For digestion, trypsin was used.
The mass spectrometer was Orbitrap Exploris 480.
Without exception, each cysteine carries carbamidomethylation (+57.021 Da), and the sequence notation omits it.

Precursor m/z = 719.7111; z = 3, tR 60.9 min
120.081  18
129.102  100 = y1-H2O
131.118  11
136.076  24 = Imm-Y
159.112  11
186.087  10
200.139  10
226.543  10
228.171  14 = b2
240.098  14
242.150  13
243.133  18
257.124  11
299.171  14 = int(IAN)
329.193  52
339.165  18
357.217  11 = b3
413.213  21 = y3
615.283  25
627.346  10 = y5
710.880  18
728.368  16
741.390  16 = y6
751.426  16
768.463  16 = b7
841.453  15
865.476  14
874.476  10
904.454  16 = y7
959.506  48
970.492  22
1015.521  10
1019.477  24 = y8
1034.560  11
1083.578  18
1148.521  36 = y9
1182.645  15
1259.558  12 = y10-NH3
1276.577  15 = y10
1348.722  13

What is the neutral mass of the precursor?
2156.111 Da, where the mass equals 3 times (m/z − 1.00728).

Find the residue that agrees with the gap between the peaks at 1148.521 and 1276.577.
Observed difference: 128.056. Matching residue: glutamine (Q). Residue mass: 128.059.

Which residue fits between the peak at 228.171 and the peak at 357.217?
Between the peaks lies a gap of 129.046, matching glutamate (E), for which the residue mass is 129.043.

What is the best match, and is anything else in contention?
  VKELIANLQEDYNTLHEK | 0.99

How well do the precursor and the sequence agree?
Since the calculated m/z is 719.7111, the error works out to +0.1 ppm.

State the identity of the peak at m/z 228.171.
The peak at m/z 228.171 belongs to b2, i.e. the first 2 residues (VK), charge 1+.

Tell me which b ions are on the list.
b2, b3 and b7.